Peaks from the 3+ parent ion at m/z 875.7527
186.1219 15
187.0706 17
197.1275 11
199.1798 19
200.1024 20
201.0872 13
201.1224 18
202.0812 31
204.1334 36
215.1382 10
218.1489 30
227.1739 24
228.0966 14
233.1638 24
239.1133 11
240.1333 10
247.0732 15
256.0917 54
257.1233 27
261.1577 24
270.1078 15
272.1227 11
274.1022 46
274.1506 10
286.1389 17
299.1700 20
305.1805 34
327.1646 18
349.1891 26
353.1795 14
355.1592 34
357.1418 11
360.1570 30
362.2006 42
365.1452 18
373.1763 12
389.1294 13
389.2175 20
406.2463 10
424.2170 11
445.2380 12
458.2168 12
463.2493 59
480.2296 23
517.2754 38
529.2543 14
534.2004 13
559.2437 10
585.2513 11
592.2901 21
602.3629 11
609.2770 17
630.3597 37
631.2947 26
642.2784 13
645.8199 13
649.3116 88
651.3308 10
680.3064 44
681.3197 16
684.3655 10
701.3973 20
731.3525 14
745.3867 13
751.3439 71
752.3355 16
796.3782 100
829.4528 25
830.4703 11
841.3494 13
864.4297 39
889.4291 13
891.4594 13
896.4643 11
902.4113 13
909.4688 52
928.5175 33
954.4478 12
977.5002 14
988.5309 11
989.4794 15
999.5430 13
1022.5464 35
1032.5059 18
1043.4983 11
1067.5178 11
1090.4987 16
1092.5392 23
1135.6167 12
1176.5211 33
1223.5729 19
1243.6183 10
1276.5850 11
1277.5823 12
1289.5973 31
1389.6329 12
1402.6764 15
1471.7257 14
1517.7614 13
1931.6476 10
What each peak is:
* 218.15 = y2
* 349.19 = y3
* 480.23 = y4
* 609.28 = y5
* 680.31 = y6
* 751.34 = y7
* 864.43 = y8
* 977.50 = y9
* 1092.54 = y10
* 1223.57 = y11
* 274.10 = b3
* 559.24 = b5
* 1176.52 = b11
* 1289.60 = b12
* 1402.68 = b13
* 201.12 = y2-NH3
* 256.09 = b3-H2O
* 355.16 = b4-H2O
* 642.28 = b6-H2O
* 272.12 = internal AAE
* 286.14 = internal DGI
* 360.16 = internal IMD
Ranked matches:
1. DGTVWTTDKDGIIMDLLAAEMMAK (confidence 99%)
Theoretical neutral mass: 2624.2536 Da | Share of listed intensity explained: 29% | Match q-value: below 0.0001 | Protein: Phosphoglucomutase (pgm, A0A0K2GD12) | Residues: 402-425 | Taxon: Nitrospira moscoviensis | Measured neutral mass: 2624.236 Da | Order taken from the database: D1-T3, V4-W5, T6-G11, A23-K24

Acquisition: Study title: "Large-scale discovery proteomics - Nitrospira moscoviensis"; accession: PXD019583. The sample was taken from Nitrospira moscoviensis. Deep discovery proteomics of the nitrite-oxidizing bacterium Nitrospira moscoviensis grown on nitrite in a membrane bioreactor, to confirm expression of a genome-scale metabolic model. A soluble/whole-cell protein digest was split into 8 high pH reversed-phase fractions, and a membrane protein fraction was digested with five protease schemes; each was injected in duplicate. Conditions of this sample: run type: fraction series; strain: M-1; genome: NZ_CP011801.1; material: cells; medium: NOB mineral salts medium with nitrite; setting: membrane bioreactor, steady state; extract: soluble protein fraction, high pH reversed-phase fractionated; fraction: high pH fraction 6. Enzyme used for proteolysis: trypsin. Run on Q Exactive.